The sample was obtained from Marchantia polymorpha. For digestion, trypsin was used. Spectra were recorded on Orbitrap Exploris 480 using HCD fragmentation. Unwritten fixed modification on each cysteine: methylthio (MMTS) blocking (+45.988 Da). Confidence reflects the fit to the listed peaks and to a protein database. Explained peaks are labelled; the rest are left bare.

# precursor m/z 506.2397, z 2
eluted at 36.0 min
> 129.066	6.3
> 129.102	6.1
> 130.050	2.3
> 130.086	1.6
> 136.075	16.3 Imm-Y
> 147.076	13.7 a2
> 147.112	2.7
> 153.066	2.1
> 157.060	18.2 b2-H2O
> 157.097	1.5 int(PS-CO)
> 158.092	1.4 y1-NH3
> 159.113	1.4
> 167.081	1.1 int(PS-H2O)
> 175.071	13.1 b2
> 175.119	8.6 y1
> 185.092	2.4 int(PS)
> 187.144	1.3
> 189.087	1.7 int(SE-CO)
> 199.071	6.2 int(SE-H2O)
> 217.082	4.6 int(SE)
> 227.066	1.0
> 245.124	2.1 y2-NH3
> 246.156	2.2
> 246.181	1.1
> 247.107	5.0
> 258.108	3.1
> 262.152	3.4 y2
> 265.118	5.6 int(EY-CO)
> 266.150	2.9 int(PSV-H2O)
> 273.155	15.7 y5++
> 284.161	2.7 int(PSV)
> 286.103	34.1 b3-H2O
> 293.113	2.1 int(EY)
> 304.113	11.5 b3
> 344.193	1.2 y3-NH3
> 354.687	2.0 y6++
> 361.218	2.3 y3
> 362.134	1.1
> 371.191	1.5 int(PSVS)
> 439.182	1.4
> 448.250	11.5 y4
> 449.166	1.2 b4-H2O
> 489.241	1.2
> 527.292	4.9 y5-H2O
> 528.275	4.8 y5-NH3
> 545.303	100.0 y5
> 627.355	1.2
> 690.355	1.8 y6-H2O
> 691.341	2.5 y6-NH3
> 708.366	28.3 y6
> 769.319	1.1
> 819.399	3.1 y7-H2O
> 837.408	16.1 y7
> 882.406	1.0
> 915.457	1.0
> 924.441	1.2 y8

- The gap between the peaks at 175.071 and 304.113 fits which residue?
  The spacing comes out at 129.042. That corresponds to glutamate (E), residue mass 129.043.

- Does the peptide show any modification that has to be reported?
  None to report.

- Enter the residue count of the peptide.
  Number of residues: 9.

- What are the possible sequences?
  1. SSEYPSVSR (firm, 99%)

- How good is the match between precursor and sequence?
  Referenced to the computed m/z of 506.2407, the error is -2.0 ppm.

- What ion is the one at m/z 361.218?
  m/z 361.218 is identified as y3, representing the last 3 residues (VSR), charge 1+.